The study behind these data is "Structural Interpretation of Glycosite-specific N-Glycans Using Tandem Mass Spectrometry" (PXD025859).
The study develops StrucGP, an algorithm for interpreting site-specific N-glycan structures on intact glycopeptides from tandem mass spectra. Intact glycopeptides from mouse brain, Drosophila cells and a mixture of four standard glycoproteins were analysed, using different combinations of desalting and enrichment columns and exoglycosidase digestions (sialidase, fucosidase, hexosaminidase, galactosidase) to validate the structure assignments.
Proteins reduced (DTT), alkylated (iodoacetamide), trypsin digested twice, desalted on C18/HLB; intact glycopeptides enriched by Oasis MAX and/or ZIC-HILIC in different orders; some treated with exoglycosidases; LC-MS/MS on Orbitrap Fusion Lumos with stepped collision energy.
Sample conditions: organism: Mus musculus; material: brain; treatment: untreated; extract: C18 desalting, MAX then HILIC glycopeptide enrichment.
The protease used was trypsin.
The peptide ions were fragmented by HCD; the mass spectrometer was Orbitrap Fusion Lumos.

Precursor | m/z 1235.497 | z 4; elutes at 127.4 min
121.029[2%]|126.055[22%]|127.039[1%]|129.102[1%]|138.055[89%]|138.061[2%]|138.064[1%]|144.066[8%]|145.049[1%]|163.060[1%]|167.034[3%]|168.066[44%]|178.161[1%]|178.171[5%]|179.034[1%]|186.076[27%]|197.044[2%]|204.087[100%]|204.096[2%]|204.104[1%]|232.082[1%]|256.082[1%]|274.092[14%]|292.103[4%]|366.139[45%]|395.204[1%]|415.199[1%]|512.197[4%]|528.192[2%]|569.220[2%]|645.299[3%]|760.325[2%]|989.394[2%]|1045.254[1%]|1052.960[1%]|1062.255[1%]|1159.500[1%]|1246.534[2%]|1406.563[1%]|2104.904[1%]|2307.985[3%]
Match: LDWLGNC[Carbamidomethyl]SGLNDDSYGYR plus an N-glycan near 2832 Da; its composition is open, taking the precursor as the M+2 isotope peak (90%)
Observed mass: 4937.959 Da
Assigned peaks:
138.055	ox HexNAc fragment
144.066	ox HexNAc fragment
168.066	ox HexNAc-2H2O
186.076	ox HexNAc-H2O
204.087	ox HexNAc
366.139	ox HexHexNAc
395.204	y3
415.199	b3
512.197	ox HexHexNAcFuc
528.192	ox Hex2HexNAc
645.299	y5
760.325	y6
989.394	y8
1052.960	Y0 2+
1159.500	y10
1246.534	y11
1406.563	y12
2104.904	Y0
2307.985	Y1